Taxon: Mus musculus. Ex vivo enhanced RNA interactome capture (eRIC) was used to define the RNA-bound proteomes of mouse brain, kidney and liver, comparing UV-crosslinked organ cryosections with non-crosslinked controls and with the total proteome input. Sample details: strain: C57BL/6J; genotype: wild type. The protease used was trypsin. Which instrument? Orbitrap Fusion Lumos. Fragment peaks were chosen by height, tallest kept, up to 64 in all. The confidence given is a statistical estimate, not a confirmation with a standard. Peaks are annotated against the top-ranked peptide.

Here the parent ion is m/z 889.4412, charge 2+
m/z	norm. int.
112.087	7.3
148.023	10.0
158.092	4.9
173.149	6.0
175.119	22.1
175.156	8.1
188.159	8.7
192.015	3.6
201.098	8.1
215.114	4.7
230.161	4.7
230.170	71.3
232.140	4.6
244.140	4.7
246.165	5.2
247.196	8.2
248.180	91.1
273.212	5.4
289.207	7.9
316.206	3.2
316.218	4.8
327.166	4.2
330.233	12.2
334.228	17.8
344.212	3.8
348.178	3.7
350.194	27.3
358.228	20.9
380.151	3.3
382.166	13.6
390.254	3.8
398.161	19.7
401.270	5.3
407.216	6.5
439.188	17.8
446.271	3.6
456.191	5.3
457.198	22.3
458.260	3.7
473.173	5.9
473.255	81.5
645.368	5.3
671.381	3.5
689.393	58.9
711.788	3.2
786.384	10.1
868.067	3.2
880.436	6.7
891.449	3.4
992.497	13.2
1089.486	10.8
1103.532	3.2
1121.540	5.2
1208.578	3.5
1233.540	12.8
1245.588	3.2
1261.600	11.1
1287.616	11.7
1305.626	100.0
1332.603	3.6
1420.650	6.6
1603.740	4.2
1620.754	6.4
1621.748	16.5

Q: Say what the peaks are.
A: 175.119 y1 +R, 232.140 y2 +G, 446.271 y4 +TL, 689.393 y7 +SGV, 891.449 y9 +SD, 992.497 y10 +T, 1121.540 y11 +E, 1208.578 y12 +S, 1305.626 y13 +P, 1420.650 y14 +D, 358.228 b1 +[TMT6plex]-Q, 473.255 b2 +D, 786.384 b5 +PSE, 1089.486 b8 +TSD, 1233.540 b10 +SG, 1332.603 b11 +V, 158.092 y1-NH3, 215.114 y2-NH3, 671.381 y7-H2O, 1103.532 y11-H2O, 1287.616 y13-H2O, 330.233 a1, 880.436 precursor-H2O^2, 112.087 R-NH3 immonium, 230.170 whole tag

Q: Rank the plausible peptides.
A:
1. [TMT6plex]-QDPSETSDSGVTLGR, 0.99